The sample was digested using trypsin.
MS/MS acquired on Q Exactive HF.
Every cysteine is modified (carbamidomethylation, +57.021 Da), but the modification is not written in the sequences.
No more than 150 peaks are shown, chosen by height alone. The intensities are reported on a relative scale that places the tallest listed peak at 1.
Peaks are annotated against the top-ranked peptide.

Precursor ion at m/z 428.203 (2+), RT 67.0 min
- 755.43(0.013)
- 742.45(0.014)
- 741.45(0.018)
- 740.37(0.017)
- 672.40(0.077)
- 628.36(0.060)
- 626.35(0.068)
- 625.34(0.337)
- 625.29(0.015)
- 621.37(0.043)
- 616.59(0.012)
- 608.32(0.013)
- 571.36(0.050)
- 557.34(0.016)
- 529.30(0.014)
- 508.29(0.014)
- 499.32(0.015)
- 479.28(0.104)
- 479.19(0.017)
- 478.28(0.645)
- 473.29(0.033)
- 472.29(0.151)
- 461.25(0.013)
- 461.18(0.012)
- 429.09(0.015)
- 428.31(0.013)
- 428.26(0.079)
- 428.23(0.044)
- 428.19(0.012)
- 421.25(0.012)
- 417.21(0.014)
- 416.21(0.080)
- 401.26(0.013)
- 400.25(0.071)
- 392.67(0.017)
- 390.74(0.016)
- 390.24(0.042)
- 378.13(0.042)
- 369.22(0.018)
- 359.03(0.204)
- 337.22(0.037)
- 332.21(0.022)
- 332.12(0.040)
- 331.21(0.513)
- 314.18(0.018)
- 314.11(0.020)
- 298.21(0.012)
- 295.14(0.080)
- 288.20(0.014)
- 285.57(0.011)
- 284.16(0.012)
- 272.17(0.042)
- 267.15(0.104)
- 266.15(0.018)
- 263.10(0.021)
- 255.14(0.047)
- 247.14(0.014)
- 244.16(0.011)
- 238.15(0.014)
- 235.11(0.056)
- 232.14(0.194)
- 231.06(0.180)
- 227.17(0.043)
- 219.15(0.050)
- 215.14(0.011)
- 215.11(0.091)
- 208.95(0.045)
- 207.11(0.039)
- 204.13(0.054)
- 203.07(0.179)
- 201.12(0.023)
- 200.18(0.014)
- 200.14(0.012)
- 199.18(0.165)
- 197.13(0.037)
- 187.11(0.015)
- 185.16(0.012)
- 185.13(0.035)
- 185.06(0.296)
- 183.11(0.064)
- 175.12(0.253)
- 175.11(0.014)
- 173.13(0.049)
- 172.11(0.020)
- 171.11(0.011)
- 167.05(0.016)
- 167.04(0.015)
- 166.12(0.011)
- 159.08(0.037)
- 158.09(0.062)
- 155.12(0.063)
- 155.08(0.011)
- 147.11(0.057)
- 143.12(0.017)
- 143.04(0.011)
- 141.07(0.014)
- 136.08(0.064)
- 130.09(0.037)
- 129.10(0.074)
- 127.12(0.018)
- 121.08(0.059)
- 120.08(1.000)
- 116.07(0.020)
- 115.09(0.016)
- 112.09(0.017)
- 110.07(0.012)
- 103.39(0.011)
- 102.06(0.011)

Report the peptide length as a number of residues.
7 residues.

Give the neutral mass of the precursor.
The value is 854.391 Da, the product of (m/z − 1.00728) and 2.

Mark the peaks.
175.12 = y1 +R, 232.14 = y2 +G, 331.21 = y3 +V, 478.28 = y4 +F, 625.34 = y5 +F, 740.37 = y6 +D, 231.06 = b2 +DD, 378.13 = b3 +F, 158.09 = y1-NH3, 215.11 = y2-NH3, 314.18 = y3-NH3, 461.25 = y4-NH3, 608.32 = y5-NH3, 203.07 = a2, 219.15 = int FV-CO, 235.11 = int DF-CO, 247.14 = int FV, 263.10 = int DF, 267.15 = int FF-CO, 295.14 = int FF, 112.09 = imm R-NH3, 120.08 = imm F, 121.08 = imm F 13C, 332.21 = y3 13C, 479.28 = y4 13C, 626.35 = y5 13C

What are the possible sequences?
DDFFVGR
P(correct): 99%
Not ruled out: none found